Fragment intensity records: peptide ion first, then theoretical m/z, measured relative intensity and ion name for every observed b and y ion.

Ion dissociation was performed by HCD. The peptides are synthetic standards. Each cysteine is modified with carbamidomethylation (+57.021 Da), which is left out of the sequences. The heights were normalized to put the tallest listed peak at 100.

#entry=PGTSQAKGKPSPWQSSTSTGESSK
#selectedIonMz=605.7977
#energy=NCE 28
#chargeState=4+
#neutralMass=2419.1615
147.1128=8% [y1+] 155.0815=12% [b2+]
234.1448=7% [y2+] 304.6479=8% [y6++]
321.1768=11% [y3+] 348.1639=4% [y7++]
398.6878=6% [y8++] 428.2378=6% [b9++]
441.5666=49% [b13+++] 450.2195=6% [y4+]
471.2198=11% [b5+] 484.2528=92% [b14+++]
485.7198=6% [y10++] 507.2409=48% [y5+]
513.2634=48% [b15+++] 520.2802=12% [b11++]
542.2569=33% [b6+] 542.2741=33% [b16+++]
549.7491=13% [y11++] 575.9567=10% [b17+++]
608.2886=45% [y6+] 661.8462=40% [b13++]
670.3519=13% [b7+] 691.3151=12% [y13++]
695.3206=77% [y7+] 725.8755=33% [b14++]
756.0364=21% [y22+++] 769.3915=31% [b15++]
775.0435=44% [y23+++] 796.3683=60% [y8+]
812.9075=13% [b16++] 863.4314=14% [b17++]
875.9158=8% [y17++] 883.4003=49% [y9+]
970.4324=100% [y10+] 1098.4910=13% [y11+]
//

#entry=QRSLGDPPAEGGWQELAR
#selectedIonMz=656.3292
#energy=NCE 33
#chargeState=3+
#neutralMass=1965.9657
175.1190=11% [y1+] 246.1561=7% [y2+]
329.1694=2% [b6++] 359.2401=7% [y3+]
377.6957=10% [b7++] 401.7140=1% [y6++]
426.2221=13% [b8++] 461.7407=7% [b9++]
485.2831=2% [b4+] 488.2827=13% [y4+]
526.2620=4% [b10++] 542.3045=5% [b5+]
554.7727=1% [b11++] 607.3016=12% [y11++]
616.3413=21% [y5+] 655.8280=42% [y12++]
657.3315=100% [b6+] 754.3842=20% [b7+]
802.4206=11% [y6+] 859.4421=15% [y7+]
916.4636=44% [y8+] 922.4741=4% [b9+]
1045.5061=24% [y9+] 1051.5167=2% [b10+]
1116.5432=20% [y10+] 1165.5596=4% [b12+]
1213.5961=15% [y11+]
//

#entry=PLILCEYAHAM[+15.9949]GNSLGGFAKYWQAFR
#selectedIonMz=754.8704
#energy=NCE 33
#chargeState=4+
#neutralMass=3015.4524
175.1190=12% [y1+] 211.1441=100% [b2+]
322.1874=5% [y2+] 324.2282=33% [b3+]
354.1848=1% [y5++] 393.2245=10% [y3+]
435.7165=1% [y6++] 437.3122=5% [b4+]
499.7640=9% [y7++] 521.2831=15% [y4+]
535.2825=8% [y8++] 549.2761=3% [b9++]
584.7946=2% [b10++] 597.3429=1% [b5+]
608.8167=3% [y9++] 637.3275=3% [y10++]
658.3123=1% [b11++] 665.8382=10% [y11++]
686.3318=4% [y18+++] 707.3624=35% [y5+]
710.0109=1% [y19+++] 722.3802=4% [y12++]
726.3855=2% [b6+] 743.8445=1% [b13++]
764.3654=3% [y20+++] 765.8962=4% [y13++]
787.3605=5% [b14++] 807.3795=2% [y21+++]
822.9177=1% [y14++] 843.9025=1% [b15++]
851.4285=8% [y15++] 860.7231=11% [y22+++]
870.4257=50% [y6+] 889.4488=2% [b7+]
898.4178=13% [y23+++] 899.0980=18% [b24+++]
900.9240=1% [b17++] 924.9462=4% [y16++]
936.1125=9% [y24+++] 960.4647=9% [y17++]
960.4859=9% [b8+] 973.8071=2% [y25+++]
974.4583=4% [b18++] 998.5207=19% [y7+]
1028.9941=8% [y18++] 1064.5127=4% [y19++]
1069.5577=14% [y8+] 1146.0443=2% [y20++]
1210.5657=2% [y21++] 1216.6262=3% [y9+]
1273.6477=5% [y10+] 1290.5809=3% [y22++]
1315.6173=2% [b11+] 1330.6691=15% [y11+]
1347.1230=1% [y23++] 1348.1434=2% [b24++]
1443.7532=2% [y12+] 1530.7852=1% [y13+]
1701.8496=1% [y15+]
//